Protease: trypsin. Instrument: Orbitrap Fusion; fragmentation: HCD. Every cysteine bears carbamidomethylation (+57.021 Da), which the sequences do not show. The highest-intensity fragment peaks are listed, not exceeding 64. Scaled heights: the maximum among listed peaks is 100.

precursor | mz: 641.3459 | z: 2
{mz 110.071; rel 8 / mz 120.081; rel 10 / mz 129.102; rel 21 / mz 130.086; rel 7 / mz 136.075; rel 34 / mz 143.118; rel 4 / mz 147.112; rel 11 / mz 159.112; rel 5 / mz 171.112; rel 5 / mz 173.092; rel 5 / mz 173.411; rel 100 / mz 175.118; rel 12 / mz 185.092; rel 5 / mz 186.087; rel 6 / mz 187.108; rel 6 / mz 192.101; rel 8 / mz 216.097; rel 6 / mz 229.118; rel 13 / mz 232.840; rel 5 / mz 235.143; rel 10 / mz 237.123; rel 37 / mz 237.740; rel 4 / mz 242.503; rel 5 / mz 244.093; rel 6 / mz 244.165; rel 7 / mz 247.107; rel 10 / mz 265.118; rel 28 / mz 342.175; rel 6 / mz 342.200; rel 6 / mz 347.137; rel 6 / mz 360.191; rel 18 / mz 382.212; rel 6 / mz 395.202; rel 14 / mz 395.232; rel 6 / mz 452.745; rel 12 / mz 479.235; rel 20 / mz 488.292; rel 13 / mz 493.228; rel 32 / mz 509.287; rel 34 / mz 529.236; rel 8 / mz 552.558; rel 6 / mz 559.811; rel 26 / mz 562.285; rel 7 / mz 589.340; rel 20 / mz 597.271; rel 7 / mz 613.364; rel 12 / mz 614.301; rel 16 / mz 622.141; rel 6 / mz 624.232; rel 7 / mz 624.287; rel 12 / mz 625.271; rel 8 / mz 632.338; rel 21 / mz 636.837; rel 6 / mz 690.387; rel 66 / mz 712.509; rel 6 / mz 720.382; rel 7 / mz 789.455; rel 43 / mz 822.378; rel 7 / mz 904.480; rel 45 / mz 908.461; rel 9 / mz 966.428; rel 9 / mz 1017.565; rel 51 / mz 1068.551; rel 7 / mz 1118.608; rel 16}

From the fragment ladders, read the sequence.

The precursor m/z of 641.3459 at charge 2+ translates to a neutral mass of 1280.677 Da.

The y ions, taken from the C-terminus, build up from water plus a proton (19.018):
y1 147.112: +128.094 = K
y? 488.292: +341.180 = unidentified residues
y? 589.340: +101.048 = T
y? 690.387: +101.047 = T
y? 789.455: +99.068 = V
y? 904.480: +115.025 = D
y? 1017.565: +113.085 = L/I
y? 1118.608: +101.043 = T
The last y ion falls 163.08 short of MH+, which corresponds to Y

b ions: N-terminus first, starting mass one proton (1.007):
b2 265.118: +264.111 = a gap (could be T + Y, in either order)
b4 493.228: +228.110 = a gap (could be D + L/I, or E + V, or M + P, in either order)

Reading, N- to C-terminus: YTLDVTT[341.180 Da]K (unresolved stretches are given as masses). L stands for leucine or isoleucine, which have the same mass.

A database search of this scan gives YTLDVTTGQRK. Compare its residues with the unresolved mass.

GQR weighs 341.181, for the gap of 341.180.
Total: 1280.672 Da calculated, 1280.677 Da from the precursor.

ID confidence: confident, 99%
What each peak is: [(690.387, "y6"), (1017.565, "y9"), (904.480, "y8"), (789.455, "y7"), (237.123, "a2"), (136.075, "imm(Y)"), (509.287, "y9²⁺"), (493.228, "b4"), (265.118, "b2"), (559.811, "y10²⁺"), (632.338, "precursor-H2O²⁺"), (129.102, "y1-H2O"), (589.340, "y5"), (360.191, "b3-H2O"), (1118.608, "y10"), (488.292, "y4"), (229.118, "int(LD)"), (452.745, "y8²⁺"), (147.112, "y1"), (247.107, "b2-H2O"), (130.086, "y1-NH3"), (395.232, "y7²⁺"), (186.087, "int(GQ)")]